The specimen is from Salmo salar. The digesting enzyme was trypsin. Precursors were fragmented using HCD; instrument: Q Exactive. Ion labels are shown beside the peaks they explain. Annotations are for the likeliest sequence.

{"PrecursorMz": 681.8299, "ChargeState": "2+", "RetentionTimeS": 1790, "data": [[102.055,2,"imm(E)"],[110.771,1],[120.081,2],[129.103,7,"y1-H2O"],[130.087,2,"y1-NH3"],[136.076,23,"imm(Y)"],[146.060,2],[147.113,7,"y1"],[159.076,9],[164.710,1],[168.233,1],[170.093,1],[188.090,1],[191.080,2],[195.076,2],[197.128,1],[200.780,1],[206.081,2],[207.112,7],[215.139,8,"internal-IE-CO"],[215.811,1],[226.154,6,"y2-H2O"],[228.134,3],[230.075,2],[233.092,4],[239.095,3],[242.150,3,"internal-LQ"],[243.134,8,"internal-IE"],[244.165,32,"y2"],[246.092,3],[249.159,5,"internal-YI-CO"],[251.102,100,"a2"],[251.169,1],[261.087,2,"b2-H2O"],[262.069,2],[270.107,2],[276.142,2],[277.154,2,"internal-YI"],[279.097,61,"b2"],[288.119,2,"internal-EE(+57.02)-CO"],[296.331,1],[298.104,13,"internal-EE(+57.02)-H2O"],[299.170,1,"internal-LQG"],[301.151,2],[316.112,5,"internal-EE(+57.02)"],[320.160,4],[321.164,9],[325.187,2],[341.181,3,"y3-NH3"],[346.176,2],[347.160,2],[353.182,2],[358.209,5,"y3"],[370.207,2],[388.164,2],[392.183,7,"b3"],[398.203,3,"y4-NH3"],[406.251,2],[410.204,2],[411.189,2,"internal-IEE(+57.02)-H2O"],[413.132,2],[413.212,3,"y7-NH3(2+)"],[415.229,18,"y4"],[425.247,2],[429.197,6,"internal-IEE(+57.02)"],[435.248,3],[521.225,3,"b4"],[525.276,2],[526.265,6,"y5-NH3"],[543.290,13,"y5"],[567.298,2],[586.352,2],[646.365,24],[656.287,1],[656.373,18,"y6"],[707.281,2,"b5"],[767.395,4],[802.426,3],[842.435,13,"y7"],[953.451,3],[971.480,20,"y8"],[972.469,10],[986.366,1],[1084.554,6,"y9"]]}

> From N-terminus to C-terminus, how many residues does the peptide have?
Residues: 11.

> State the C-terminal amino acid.
Lysine, symbol K.

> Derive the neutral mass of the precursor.
The expression (m/z − 1.00728) × 2 evaluates to 1361.645 Da.

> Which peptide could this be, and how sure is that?
DYIEE(+57.02)LQGNPK
Probability correct: 90%

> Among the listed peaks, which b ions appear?
b2, b3, b4 and b5.

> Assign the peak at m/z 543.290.
m/z 543.290: y5, the last 5 residues (QGNPK), charge 1+.